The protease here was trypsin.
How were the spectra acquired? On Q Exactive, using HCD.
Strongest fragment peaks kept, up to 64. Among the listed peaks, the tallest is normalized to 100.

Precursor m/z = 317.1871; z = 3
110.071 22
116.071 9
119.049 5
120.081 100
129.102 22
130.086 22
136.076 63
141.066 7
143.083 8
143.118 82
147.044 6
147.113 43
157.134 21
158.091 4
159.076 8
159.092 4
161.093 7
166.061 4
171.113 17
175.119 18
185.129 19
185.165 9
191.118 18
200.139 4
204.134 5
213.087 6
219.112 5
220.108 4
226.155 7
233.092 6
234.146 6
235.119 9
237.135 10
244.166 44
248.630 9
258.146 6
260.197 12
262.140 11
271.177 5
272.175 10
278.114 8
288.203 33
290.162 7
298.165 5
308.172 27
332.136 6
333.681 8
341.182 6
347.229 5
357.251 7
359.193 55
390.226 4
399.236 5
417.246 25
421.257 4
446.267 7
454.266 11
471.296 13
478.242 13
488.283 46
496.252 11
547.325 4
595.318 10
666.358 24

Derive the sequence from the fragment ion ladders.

Neutral mass 948.539 Da (precursor m/z 317.1871, 3+).

y-ion ladder, read starting at the C-terminus, from H2O plus a proton (19.018):
y1 147.113: +128.095 = K
y2 262.140: +115.027 = D
y3 359.193: +97.053 = P
y4 496.252: +137.059 = H
y5 595.318: +99.066 = V
y6 666.358: +71.040 = A
From the end of the y ladder to the whole peptide (MH+): 283.19 = unidentified residues

So far the sequence reads [283.19 Da]AVHPDK, with masses in place of the unread parts.

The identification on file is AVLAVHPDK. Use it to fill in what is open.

AVL weighs 283.190, for the gap of 283.19.
The peptide's calculated mass is 948.539 Da.

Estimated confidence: confident
Ions assigned: 110.071 imm H, 129.102 y1-H2O, 130.086 y1-NH3, 143.118 a2, 147.113 y1, 171.113 b2, 248.630 y4++, 262.140 y2, 298.165 y5++, 308.172 internal AVH, 333.681 y6++, 341.182 y3-H2O, 359.193 y3, 390.226 y7++, 421.257 internal LAVH, 478.242 y4-H2O, 496.252 y4, 595.318 y5, 666.358 y6